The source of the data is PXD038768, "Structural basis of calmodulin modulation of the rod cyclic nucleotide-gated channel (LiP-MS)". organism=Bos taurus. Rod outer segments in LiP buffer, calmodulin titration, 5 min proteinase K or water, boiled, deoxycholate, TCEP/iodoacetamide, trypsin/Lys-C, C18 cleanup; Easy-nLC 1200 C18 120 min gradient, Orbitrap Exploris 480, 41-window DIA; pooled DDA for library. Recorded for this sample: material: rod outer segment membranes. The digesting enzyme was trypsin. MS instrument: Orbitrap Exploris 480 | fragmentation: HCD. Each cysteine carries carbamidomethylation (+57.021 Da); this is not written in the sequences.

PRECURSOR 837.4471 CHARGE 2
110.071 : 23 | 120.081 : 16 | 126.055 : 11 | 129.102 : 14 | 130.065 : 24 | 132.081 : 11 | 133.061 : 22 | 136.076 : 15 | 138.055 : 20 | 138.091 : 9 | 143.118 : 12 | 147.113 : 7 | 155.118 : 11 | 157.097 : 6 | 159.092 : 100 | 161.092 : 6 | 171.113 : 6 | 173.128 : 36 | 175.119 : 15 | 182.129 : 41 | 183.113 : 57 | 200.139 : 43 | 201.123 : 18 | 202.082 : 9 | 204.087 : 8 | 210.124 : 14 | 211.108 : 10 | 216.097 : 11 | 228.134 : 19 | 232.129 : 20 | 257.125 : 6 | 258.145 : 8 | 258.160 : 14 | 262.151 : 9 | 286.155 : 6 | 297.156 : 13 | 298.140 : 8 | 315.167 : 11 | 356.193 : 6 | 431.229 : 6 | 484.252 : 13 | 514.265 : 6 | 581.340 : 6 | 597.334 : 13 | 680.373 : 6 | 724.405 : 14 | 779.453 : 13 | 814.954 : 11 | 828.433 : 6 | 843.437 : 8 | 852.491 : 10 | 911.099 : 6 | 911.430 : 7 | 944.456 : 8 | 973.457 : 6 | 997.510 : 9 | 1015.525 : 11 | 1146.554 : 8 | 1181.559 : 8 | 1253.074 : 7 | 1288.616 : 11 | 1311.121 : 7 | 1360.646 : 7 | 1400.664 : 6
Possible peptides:
1) AGVQQPVYATIGSGIVN [99%]
Elemental formula: C74H120N20O24; Theoretical neutral mass: 1672.8784 Da; Source protein: Solute carrier family 2, facilitated glucose transporter member 1 (SLC2A1, P27674); Neutral mass: 1672.880 Da; Stretches of unproven order: A1-V3, P6-V7, A9-T10, I11-I15
Assigned peaks: 133.061 = y1, 136.076 = immonium Y, 200.139 = a3, 202.082 = int. GSG, 210.124 = b3-H2O, 228.134 = b3, 232.129 = y2, 258.145 = int. IGS, 315.167 = int. IGSG, 356.193 = b4, 431.229 = int. PVYA, 484.252 = b5, 680.373 = b7, 828.433 = parent-H2O++, 843.437 = b8, 997.510 = b10-H2O, 1015.525 = b10